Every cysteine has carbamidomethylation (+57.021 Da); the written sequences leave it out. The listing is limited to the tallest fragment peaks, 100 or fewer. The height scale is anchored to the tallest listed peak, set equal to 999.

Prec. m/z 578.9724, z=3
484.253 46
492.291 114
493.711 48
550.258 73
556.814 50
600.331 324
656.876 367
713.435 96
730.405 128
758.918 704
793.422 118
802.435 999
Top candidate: MSGFLSENRPVQTLR (99%)
Modifications: none
Molecular formula: C74H123N23O23S
Precursor error: +4.1 ppm
Explained intensity: 95%
Bond coverage: 8 of 14
Neutral mass: 1733.895 Da
Assignments: 713.435 = y6 | 492.291 = y8^2+ | 556.814 = y9^2+ | 600.331 = y10^2+ | 656.876 = y11^2+ | 730.405 = y12^2+ | 758.918 = y13^2+ | 802.435 = y14^2+ | 793.422 = y14-H2O^2+

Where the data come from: Species of origin: Arabidopsis thaliana. Sample conditions: strain: Col-0; time: 2.5 weeks growth; medium: soil, 16 hour photoperiod. The sample was digested using trypsin. Instrument for these spectra: Q Exactive.